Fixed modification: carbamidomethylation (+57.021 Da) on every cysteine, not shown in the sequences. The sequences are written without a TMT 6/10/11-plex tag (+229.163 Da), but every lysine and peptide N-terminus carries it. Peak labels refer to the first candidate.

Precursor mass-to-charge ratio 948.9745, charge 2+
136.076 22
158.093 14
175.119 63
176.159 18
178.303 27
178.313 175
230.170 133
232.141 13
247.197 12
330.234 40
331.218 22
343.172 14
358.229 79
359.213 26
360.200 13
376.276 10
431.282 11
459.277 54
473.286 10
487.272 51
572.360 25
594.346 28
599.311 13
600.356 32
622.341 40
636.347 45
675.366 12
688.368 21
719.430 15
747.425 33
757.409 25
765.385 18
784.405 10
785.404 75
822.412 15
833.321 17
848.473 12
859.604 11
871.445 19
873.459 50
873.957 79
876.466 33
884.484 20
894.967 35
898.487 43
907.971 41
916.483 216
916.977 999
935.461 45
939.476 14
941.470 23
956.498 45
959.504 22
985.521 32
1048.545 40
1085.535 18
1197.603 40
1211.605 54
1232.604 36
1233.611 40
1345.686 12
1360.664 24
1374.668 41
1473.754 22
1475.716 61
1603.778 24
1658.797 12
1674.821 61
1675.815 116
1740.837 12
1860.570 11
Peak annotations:
136.08: Imm-Y
158.09: y1-NH3
175.12: y1
230.17: whole tag
232.14: y2
330.23: a1
343.17: y3-NH3
358.23: b1
360.20: y3
431.28: a2
459.28: b2
473.29: y4
594.35: a3
622.34: b3
636.35: y5
757.41: a4
765.39: y6
785.40: b4
898.49: b5
916.98: precursor-CH4SO++
935.46: y8-CH4SO
985.52: b6
1048.55: y9-CH4SO
1197.60: b8-CH4SO
1211.61: y10-CH4SO
1360.66: b9-CH4SO
1374.67: y11-CH4SO
1473.75: b10-CH4SO
1475.72: y12-CH4SO
Top candidate: QTYYLSM[+15.9949]EYLQGR (secure, 99%)
Mods: oxidation on M7
Error: +2.8 ppm
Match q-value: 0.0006
Residues the ladder does not order: none

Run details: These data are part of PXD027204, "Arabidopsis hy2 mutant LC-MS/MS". The material is from Arabidopsis thaliana. Experimental condition: strain: Col-4; material: seedlings; genotype: wild type; medium: half-strength Murashige and Skoog, 1% sucrose, agar; fraction: 5. The proteins were cleaved with trypsin. The instrument was Orbitrap Fusion Lumos, and the fragmentation method was HCD.